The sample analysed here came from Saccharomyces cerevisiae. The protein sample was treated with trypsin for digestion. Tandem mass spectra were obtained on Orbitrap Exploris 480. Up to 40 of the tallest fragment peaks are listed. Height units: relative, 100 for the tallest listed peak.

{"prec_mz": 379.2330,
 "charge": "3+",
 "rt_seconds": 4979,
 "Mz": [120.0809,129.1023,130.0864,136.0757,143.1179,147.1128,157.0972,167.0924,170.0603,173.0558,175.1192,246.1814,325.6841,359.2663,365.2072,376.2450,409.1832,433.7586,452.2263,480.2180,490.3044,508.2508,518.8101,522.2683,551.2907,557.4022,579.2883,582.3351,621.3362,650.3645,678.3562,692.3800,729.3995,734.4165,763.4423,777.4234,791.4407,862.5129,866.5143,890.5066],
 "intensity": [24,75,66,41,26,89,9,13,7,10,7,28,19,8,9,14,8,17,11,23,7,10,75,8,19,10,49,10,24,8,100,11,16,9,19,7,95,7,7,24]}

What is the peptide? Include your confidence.
VGLDH(cam)VVLVK [90%]

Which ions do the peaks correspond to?
129.1023 a2; 130.0864 y1-NH3; 147.1128 y1; 157.0972 b2; 246.1814 y2; 359.2663 y3; 376.2450 y6²⁺; 409.1832 int. DH(cam)V; 433.7586 y7²⁺; 480.2180 int. GLDH(cam); 490.3044 y8²⁺; 508.2508 int. DH(cam)VV; 518.8101 y9²⁺; 522.2683 int. LDH(cam)V; 551.2907 a5; 557.4022 y5; 579.2883 b5; 650.3645 a6; 678.3562 b6; 777.4234 b7; 862.5129 a8; 866.5143 y7; 890.5066 b8

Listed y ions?
y1, y2, y3, y5, y6, y7, y8 and y9.

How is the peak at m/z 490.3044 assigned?
The annotation at m/z 490.3044 is y8²⁺, which stands for the last 8 residues (LDHVVLVK), charge 2+.

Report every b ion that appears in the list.
b2, b5, b6, b7 and b8.

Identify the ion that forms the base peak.
The m/z 678.3562 peak is b6, meaning the first 6 residues (VGLDHV), charge 1+.